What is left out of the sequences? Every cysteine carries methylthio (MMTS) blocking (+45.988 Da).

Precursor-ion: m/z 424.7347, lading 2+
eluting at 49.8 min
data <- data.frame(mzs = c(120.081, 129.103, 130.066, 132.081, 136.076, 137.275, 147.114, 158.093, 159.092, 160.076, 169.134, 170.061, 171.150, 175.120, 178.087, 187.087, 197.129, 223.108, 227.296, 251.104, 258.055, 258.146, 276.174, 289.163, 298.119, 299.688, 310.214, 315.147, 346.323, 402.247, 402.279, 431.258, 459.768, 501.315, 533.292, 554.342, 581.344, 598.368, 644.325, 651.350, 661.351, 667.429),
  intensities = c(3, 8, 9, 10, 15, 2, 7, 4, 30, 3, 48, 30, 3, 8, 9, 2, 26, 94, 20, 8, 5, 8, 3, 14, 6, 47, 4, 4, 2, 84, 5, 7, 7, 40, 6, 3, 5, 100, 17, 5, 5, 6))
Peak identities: 598.37 y6 | 223.11 a2 | 402.25 y4 | 169.13 internal PV-CO | 299.69 y6^2 | 501.32 y5 | 197.13 internal PV | 136.08 immonium Y | 289.16 y3 | 175.12 y1 | 251.10 b2 | 581.34 y6-NH3 | 310.21 internal PVL | 158.09 y1-NH3
Likeliest peptide: SYPVLGGR
ID confidence: 99%
Alternatives: none in contention
Mods: none
Precursor mass error: -0.4 ppm
Share of listed intensity explained: 69%
Bond coverage: 5 of 7
Observed mass: 847.455 Da
Stretches of unproven order: S1-Y2

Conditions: Organism(s): Arabidopsis thaliana. Sample details: strain: Col-0; material: seedlings, 7-day-old; extract: streptavidin pull-down of biotinylated proteins, on-bead trypsin digest. The proteins underwent trypsin digestion. The mass spectrometer used was Orbitrap Exploris 480, with HCD as the fragmentation method.